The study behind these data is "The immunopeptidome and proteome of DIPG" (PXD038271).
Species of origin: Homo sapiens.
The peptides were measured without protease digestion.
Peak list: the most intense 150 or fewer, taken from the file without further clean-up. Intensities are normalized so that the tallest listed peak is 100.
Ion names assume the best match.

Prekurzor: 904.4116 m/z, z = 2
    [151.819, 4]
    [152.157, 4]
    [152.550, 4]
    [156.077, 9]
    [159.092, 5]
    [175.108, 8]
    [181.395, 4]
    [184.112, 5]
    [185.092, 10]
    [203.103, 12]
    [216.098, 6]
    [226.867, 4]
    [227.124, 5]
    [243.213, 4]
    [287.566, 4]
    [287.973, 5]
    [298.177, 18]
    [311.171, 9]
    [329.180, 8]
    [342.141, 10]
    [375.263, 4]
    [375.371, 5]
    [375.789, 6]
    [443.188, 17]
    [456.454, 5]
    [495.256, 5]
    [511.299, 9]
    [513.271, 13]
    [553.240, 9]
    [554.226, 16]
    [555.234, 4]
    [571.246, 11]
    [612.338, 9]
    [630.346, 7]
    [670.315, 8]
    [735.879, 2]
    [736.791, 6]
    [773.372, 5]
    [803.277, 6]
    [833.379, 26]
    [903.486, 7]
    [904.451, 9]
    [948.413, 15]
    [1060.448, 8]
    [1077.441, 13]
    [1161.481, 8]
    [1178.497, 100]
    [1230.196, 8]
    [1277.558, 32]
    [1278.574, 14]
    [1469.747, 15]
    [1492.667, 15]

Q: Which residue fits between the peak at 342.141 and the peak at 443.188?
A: The gap amounts to 101.047; the matching residue is threonine (T) at residue mass 101.048.

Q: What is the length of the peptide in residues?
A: Number of residues: 16.

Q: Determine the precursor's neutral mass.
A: A neutral mass of 1806.809 Da follows from (m/z − 1.00728) × 2.

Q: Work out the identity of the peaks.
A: [(156.08, "y1"), (175.11, "a2"), (185.09, "b2-H2O"), (203.10, "b2"), (216.10, "internal SQ"), (298.18, "b3-H2O"), (311.17, "internal LSQ-H2O"), (329.18, "internal LSQ"), (342.14, "y3"), (443.19, "y4"), (513.27, "b5-H2O"), (553.24, "y5-H2O"), (554.23, "y5-NH3"), (555.23, "y5-NH3 isotope"), (571.25, "y5"), (612.34, "b6-H2O"), (630.35, "b6"), (670.32, "y6"), (833.38, "y7"), (948.41, "y8"), (1077.44, "y9"), (1178.50, "y10"), (1277.56, "y11"), (1492.67, "y13")]

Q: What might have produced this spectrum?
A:
#1 TTLSQVTEDYVQTGEH	99%

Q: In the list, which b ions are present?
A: b2 and b6.

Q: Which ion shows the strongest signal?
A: m/z 1178.497 is labelled y10, which refers to the last 10 residues (TEDYVQTGEH), charge 1+.